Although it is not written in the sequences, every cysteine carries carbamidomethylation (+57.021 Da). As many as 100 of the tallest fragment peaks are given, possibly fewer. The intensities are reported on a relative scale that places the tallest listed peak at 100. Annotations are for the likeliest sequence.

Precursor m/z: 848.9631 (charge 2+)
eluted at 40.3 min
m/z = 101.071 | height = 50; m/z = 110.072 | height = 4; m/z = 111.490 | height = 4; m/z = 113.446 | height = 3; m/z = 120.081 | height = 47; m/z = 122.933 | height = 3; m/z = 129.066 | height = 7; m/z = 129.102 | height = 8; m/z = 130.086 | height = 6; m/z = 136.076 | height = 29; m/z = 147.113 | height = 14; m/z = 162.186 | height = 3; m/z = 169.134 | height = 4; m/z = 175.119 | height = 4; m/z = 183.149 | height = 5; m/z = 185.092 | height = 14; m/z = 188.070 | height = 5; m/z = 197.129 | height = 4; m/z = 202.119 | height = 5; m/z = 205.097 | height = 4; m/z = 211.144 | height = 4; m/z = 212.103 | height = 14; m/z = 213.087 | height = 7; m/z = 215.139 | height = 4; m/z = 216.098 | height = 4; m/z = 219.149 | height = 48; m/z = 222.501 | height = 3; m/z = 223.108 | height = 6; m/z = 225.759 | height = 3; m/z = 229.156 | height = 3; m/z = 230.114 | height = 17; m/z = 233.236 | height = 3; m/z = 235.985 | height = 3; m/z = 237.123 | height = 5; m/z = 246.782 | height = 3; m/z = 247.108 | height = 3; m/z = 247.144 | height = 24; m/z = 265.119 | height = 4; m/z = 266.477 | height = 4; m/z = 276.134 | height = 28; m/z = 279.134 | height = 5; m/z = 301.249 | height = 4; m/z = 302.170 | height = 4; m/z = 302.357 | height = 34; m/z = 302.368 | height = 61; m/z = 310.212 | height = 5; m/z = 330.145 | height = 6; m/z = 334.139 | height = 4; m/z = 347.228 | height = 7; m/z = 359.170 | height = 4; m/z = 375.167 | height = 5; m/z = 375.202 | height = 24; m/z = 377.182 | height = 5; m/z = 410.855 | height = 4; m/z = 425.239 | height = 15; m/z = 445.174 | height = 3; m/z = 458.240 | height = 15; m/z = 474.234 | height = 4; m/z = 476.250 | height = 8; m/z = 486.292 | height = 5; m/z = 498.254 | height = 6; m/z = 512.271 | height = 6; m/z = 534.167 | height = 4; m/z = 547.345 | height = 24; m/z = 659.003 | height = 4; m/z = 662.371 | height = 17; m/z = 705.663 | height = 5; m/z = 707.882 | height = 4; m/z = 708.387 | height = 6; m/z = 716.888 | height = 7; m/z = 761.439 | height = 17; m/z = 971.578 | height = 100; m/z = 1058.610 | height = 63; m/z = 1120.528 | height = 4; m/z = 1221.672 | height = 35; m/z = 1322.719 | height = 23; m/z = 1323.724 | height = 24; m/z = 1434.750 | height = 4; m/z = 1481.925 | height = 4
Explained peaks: 147.113 (y1 +K); 347.228 (y3 +TV); 547.345 (y5 +SI); 662.371 (y6 +D); 761.439 (y7 +V); 971.578 (y9 +PI); 486.292 (y9++); 1058.610 (y10 +S); 1221.672 (y11 +Y); 1322.719 (y12 +T); 247.144 (b2 +VF); 375.202 (b3 +Q); 476.250 (b4 +T); 129.102 (y1-H2O); 130.086 (y1-NH3); 229.156 (y2-NH3); 716.888 (y13-H2O++); 458.240 (b4-H2O); 219.149 (a2); 183.149 (PI-CO internal); 185.092 (SP internal); 197.129 (IT-H2O internal); 202.119 (QT-CO internal); 211.144 (PI internal); 212.103 (QT-H2O internal); 215.139 (IT internal); 230.114 (QT internal); 237.123 (TY-CO internal); 247.108 (TY-H2O internal); 265.119 (TY internal); 276.134 (FQ internal); 302.170 (SIT internal); 310.212 (PIV internal); 359.170 (FQT-H2O internal); 377.182 (FQT internal); 425.239 (PIVD internal); 512.271 (PIVDS internal); 101.071 (Imm-Q); 120.081 (Imm-F); 136.076 (Imm-Y); 1323.724 (y12 iso1)
Putative IDs: {"VFQTYSPIVDSITVK": "secure, 99%"}
Modifications: none
Monoisotopic mass: 1695.9083 Da
Error: +1.9 ppm
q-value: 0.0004
From protein: Large ribosomal subunit protein bL19 (rplS, Q5ZYH7)
Residues: 74-88
Organism: Legionella pneumophila

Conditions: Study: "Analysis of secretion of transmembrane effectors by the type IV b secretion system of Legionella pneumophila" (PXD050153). Biological source: Legionella pneumophila. Enzyme used for proteolysis: trypsin. Note that the data were acquired on Q Exactive with HCD fragmentation.